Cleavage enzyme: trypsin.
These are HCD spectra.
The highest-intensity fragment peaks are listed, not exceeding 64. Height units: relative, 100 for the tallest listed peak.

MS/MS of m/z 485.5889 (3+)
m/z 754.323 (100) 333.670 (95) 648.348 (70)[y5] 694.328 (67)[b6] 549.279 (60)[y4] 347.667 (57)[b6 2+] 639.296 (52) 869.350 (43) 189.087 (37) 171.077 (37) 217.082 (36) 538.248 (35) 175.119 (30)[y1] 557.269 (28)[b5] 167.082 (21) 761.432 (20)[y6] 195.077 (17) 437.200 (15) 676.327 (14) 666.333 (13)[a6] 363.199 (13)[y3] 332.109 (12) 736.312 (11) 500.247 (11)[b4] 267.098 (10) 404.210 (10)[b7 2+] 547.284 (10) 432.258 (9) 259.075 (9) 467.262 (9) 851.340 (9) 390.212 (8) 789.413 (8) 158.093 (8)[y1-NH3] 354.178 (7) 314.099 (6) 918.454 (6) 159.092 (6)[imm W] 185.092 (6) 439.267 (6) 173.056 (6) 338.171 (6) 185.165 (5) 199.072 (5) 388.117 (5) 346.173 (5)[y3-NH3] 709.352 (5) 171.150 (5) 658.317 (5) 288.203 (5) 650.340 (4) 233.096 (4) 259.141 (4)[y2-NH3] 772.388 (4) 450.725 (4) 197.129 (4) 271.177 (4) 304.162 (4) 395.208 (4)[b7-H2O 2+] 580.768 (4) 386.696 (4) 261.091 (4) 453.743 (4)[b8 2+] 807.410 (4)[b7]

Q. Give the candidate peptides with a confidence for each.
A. LRDDGHIVWSTR [99%]
Further peaks fit a co-eluting peptide: EM(ox)EMELEDERK, charge 3, m/z 485.54; its peaks: y3 (432.258), y4 (547.284), y5 (676.327), y6 (789.413), y7 (918.454)